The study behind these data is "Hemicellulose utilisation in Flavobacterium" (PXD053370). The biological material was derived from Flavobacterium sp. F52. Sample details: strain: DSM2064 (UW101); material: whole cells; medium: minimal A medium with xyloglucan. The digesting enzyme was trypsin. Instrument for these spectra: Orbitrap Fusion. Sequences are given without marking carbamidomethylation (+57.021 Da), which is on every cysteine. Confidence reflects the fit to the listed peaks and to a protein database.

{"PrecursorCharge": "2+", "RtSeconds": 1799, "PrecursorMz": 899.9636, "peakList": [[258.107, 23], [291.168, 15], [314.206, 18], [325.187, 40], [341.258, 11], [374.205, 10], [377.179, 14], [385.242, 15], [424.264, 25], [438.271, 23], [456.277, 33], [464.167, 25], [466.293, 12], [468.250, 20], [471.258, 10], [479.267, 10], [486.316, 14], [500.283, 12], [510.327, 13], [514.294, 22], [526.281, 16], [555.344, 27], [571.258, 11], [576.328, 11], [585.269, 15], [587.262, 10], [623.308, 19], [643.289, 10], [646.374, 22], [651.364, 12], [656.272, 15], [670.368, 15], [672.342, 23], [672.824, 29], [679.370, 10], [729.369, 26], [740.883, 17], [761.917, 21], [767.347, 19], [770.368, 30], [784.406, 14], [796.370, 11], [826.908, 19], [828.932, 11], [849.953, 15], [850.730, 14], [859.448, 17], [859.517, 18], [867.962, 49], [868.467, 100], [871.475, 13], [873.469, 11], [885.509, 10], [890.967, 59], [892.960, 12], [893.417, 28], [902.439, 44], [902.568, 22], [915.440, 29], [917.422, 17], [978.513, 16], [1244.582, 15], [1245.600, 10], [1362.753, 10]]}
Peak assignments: 291.168: y_3; 767.347: y_7; 1244.582: y_11; 672.342: y_12++; 828.932: y_15++; 456.277: b_5; 555.344: b_6; 670.368: b_7; 885.509: b_9; 826.908: b_16++; 374.205: y_4-CH4SO; 325.187: b_4-H2O; 438.271: b_5-H2O; 868.467: b_9-NH3; 867.962: parent-CH4SO++; 890.967: parent-H2O++; 314.206: internal SIL; 385.242: internal ASIL
Likeliest peptide: AASILVDSKFESIM[Oxidation]GSK (prob. 0.99)
Modifications: oxidation on M14; Molecular formula: C78H131N19O27S; Matched intensity: 39%; Neutral mass: 1797.913 Da